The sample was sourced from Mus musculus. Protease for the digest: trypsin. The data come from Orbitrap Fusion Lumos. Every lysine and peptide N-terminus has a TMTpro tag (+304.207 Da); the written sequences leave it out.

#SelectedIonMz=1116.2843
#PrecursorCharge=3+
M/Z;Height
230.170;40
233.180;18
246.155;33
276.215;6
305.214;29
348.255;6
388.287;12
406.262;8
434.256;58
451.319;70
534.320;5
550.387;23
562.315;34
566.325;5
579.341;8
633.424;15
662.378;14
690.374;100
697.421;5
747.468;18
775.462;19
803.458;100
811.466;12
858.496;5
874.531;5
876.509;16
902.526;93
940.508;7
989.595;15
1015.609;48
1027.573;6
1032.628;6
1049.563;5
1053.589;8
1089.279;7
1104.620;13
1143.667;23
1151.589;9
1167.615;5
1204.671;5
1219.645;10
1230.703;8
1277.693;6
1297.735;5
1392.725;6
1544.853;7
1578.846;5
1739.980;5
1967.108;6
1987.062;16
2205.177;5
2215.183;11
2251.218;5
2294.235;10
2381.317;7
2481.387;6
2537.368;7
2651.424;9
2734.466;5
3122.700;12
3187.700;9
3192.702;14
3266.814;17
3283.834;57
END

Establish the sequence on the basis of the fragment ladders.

Converting the precursor at m/z 1116.2843 (3+) to neutral mass gives 3345.831 Da.

y-ion ladder, read starting at the C-terminus, from H2O plus a proton (19.018):
y1 451.319: +432.301 = K(+304.21)
y2 550.387: +99.068 = V
y3 697.421: +147.034 = M(+15.99)
y4 811.466: +114.045 = N
y5 940.508: +129.042 = E
y6 1053.589: +113.081 = L/I
Mass difference, last y ion to MH+: 2293.25 = a gap, not read here

Start at 1.007 (a proton) and follow the b series from the N-terminus:
b1 434.256: +433.249 = E with the terminal +304.21
b2 562.315: +128.059 = Q
b3 690.374: +128.059 = Q
b4 803.458: +113.084 = L/I
b5 902.526: +99.068 = V
b6 1015.609: +113.083 = L/I
b7 1143.667: +128.058 = Q
b8 1230.703: +87.036 = S
b? 1544.853: +314.150 = a gap consistent with Q + W
b? 2294.235: +749.382 = a gap, not read here

What the steps support is EQQLVLQS<314.150><749.382>LENM[Oxidation]VK; they leave the rest open. Each L may be isoleucine.

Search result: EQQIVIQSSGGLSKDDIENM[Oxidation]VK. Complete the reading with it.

SGGL accounts for the 314.150 gap (calc. 314.159).
SK[TMTpro]DD accounts for the 749.382 gap (calc. 749.388).
Its calculated mass is 3345.827 Da, and the precursor gives 3345.831.

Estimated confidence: almost certain
Peak assignments:
intact tag	305.214
a1+	406.262
b1+	434.256
y1+	451.319
a2+	534.320
y2+	550.387
b2+	562.315
y3-CH4SO+	633.424
a3+	662.378
b3+	690.374
y3+	697.421
y4-CH4SO+	747.468
a4+	775.462
b4+	803.458
y4+	811.466
a5+	874.531
y5-CH4SO+	876.509
b5+	902.526
y5+	940.508
y6-CH4SO+	989.595
b6+	1015.609
y6+	1053.589
y7-CH4SO+	1104.620
b7+	1143.667
y7-NH3+	1151.589
y8-CH4SO+	1219.645
b8+	1230.703
b12+	1544.853
b16+	2294.235
y17-CH4SO+	2381.317